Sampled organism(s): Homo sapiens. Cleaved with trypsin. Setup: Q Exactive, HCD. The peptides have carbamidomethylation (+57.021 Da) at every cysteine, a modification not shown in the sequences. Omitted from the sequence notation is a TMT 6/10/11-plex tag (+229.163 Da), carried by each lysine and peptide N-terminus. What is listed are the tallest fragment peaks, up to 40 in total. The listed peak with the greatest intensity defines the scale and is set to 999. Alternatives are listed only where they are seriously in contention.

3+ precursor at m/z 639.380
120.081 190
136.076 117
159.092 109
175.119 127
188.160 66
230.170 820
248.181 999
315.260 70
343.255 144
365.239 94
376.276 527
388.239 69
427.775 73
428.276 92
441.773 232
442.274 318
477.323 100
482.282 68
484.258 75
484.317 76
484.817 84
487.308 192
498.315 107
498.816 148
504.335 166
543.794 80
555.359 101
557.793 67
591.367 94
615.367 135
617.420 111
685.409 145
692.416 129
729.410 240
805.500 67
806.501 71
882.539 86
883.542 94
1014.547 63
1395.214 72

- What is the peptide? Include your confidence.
  SAVQNVADVSVLQK (99%)

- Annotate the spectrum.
  230.170 is cleaved tag | 376.276 is y1 | 388.239 is b2 | 487.308 is b3 | 504.335 is y2 | 615.367 is b4 | 617.420 is y3 | 729.410 is b5 | 1014.547 is b8

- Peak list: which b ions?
  b2, b3, b4, b5 and b8.